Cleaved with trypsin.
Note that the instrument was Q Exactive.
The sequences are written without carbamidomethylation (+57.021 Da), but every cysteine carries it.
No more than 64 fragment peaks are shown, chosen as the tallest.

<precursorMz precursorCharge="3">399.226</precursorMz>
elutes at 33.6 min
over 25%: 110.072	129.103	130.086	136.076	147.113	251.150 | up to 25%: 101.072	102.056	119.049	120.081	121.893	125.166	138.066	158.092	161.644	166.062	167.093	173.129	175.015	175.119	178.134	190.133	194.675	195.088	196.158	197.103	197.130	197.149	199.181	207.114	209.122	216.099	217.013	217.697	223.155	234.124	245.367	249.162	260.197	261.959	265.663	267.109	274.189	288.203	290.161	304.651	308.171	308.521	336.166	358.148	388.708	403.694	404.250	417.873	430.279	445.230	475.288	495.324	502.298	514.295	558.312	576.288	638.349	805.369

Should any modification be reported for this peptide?
None.

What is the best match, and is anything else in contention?
LHIGHYAGSLK
Match probability: 99%

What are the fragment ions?
immonium Y (136.076) | immonium H (110.072) | y1-H2O (129.103) | b2 (251.150) | y1-NH3 (130.086) | y1 (147.113) | a2 (223.155) | y5 (475.288) | int(HIGH) (445.230) | int(GH) (195.088) | int(GH-CO) (167.093) | b5 (558.312) | y6 (638.349) | int(HIG) (308.171) | y4 (404.250) | int(AGS) (216.099) | y2 (260.197) | int(GHY) (358.148)

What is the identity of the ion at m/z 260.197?
That's y2 at m/z 260.197, in other words the last 2 residues (LK), charge 1+.